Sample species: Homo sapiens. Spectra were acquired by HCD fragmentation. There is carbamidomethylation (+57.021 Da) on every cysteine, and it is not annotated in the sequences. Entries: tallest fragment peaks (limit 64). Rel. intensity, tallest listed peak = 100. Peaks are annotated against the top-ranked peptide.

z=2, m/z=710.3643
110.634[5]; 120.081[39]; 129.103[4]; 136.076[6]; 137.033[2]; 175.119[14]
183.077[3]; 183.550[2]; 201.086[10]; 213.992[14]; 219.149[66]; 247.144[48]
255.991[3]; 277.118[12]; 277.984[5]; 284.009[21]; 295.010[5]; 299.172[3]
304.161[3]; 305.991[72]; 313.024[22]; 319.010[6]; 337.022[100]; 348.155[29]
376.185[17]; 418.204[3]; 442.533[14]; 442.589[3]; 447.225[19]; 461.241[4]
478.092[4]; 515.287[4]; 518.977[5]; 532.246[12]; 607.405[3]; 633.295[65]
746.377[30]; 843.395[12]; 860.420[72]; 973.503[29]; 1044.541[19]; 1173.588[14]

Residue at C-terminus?
That is arginine (R).

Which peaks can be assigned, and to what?
120.081 = imm(F); 175.119 = y1; 183.077 = internal EA-H2O; 201.086 = internal EA; 219.149 = a2; 247.144 = b2; 277.118 = internal FE; 299.172 = internal AIN; 304.161 = y2; 348.155 = internal FEA; 376.185 = b3; 418.204 = y3; 447.225 = b4; 461.241 = internal FEAI; 532.246 = y4; 633.295 = y5; 746.377 = y6; 843.395 = y7-NH3; 860.420 = y7; 973.503 = y8; 1044.541 = y9; 1173.588 = y10

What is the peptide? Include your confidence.
VFEAINITNNER (confident)

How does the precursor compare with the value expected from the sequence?
The error is -0.9 ppm relative to the theoretical m/z of 710.3650.